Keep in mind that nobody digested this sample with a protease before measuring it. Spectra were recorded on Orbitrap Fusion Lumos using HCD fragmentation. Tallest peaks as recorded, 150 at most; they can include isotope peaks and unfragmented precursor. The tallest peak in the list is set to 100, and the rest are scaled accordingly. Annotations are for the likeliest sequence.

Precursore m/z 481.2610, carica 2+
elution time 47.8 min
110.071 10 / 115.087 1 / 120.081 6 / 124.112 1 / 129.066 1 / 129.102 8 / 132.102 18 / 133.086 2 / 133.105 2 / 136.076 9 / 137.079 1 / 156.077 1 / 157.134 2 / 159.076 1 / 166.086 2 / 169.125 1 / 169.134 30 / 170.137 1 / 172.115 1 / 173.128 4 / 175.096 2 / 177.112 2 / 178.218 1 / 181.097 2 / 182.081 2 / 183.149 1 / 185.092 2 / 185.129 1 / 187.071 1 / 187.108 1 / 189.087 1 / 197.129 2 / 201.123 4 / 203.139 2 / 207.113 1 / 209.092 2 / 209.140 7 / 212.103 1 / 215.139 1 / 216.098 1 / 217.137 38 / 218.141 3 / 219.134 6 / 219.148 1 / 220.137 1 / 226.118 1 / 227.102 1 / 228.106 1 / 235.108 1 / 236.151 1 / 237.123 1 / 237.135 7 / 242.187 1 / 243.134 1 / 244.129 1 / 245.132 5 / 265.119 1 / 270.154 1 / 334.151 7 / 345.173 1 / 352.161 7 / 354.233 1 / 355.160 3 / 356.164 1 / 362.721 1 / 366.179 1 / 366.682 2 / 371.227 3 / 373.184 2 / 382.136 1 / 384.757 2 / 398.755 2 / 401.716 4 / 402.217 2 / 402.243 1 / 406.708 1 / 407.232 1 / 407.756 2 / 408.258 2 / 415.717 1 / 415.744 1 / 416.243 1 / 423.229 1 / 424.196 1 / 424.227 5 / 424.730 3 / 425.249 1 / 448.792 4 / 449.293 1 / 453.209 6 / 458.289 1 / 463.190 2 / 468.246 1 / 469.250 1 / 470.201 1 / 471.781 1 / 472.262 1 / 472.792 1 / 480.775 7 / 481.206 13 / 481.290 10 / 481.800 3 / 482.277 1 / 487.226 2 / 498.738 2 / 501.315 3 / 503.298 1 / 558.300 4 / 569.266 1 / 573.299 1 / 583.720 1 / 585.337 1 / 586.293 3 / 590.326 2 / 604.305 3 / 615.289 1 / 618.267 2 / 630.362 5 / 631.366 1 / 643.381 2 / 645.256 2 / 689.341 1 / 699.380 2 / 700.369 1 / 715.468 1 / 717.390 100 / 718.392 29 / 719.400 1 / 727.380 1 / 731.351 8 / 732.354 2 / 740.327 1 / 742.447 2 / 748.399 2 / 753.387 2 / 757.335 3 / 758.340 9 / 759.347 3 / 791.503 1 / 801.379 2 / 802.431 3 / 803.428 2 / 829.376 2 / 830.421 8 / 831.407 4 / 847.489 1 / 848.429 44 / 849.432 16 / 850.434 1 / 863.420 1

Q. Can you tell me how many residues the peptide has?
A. Peptide length = 8 residues.

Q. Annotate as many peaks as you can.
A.
mz,ion
132.102,y1 +L
501.315,y4 +RNV
630.362,y5 +E
717.390,y6 +S
848.429,y7 +M
245.132,b2 +IM
731.351,b6
366.179,b6++
830.421,b7 +V
415.717,b7++
699.380,y6-H2O
700.369,y6-NH3
831.407,y7-NH3
406.708,b7-H2O++
217.137,a2
373.184,int. SER
487.226,int. SERN
133.105,y1 iso1
218.141,a2 iso1
631.366,y5 iso1
718.392,y6 iso1
719.400,y6 iso2
732.354,b6 iso1
849.432,y7 iso1
850.434,y7 iso2

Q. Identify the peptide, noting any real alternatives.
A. {"IMSERNVL": "99%"}

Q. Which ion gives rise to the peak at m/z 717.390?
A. The ion y6 gives the peak at m/z 717.390; it corresponds to the last 6 residues (SERNVL), charge 1+.

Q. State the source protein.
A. Serine/threonine-protein kinase Sgk1 (SGK1, O00141), residues 143 to 150.

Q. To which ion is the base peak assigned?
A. The peak at m/z 717.390 is y6: the last 6 residues (SERNVL), charge 1+.